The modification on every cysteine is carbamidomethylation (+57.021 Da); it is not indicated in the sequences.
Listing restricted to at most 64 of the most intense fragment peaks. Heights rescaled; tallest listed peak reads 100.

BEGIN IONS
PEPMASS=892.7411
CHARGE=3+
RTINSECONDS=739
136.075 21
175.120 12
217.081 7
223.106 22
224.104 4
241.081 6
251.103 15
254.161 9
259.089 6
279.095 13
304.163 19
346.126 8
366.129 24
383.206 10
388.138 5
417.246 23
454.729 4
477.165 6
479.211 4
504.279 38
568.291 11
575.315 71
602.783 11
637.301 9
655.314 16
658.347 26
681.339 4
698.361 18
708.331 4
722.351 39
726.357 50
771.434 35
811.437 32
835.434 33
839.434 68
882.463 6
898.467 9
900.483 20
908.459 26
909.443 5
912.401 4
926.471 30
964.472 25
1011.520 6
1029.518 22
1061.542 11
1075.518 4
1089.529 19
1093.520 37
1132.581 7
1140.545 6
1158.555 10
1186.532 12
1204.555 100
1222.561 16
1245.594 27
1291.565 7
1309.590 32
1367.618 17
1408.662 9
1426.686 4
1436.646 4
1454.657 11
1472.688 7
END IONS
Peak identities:
175.120  y1
304.163  y2
417.246  y3
504.279  y4
575.315  y5
722.351  y6
835.434  y7
964.472  y8
1093.520  y9
1222.561  y10
1309.590  y11
254.161  b2
383.206  b3
568.291  b5
655.314  b6
726.357  b7
839.434  b8
926.471  b9
1089.529  b10
1204.555  b11
602.783  b11^2+
1367.618  b12
1454.657  b13
658.347  y6-CH4SO
771.434  y7-CH4SO
900.483  y8-CH4SO
1029.518  y9-CH4SO
1075.518  y9-H2O
1158.555  y10-CH4SO
1245.594  y11-CH4SO
1291.565  y11-H2O
1408.662  y12-CH4SO
637.301  b6-H2O
708.331  b7-H2O
908.459  b9-H2O
909.443  b9-NH3
454.729  b9-H2O^2+
1186.532  b11-H2O
1436.646  b13-H2O
912.401  b16-H2O^2+
698.361  a7
811.437  a8
898.467  a9
1061.542  a10
217.081  internal-SE
223.106  internal-SY-CO
241.081  internal-EE-H2O
251.103  internal-SY
259.089  internal-EE
279.095  internal-YD
346.126  internal-SEE
366.129  internal-SYD
388.138  internal-EEE
479.211  internal-ISYD
136.075  imm. Y
Proposed peptide: RPEGQSAISYDYSEEELM[+15.9949]ASIER 99%
Explained intensity: 96% | Bond coverage: 20 of 22 | Source protein: Cystin-1 (Cys1, Q8R4T1) | Protein positions: 119-141 | Protein's organism: Mus musculus | Measured neutral mass: 2675.201 Da | Residues whose order the peaks leave open: R1-P2, G4-Q5

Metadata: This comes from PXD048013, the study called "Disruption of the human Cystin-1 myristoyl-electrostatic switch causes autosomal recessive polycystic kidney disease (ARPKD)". Sampled organism(s): Mus musculus. Conditions of this sample: material: tandem affinity purification eluate from stable cell line lysate; treatment: bait: cystin. The protein sample was treated with trypsin for digestion. The data come from TripleTOF 5600.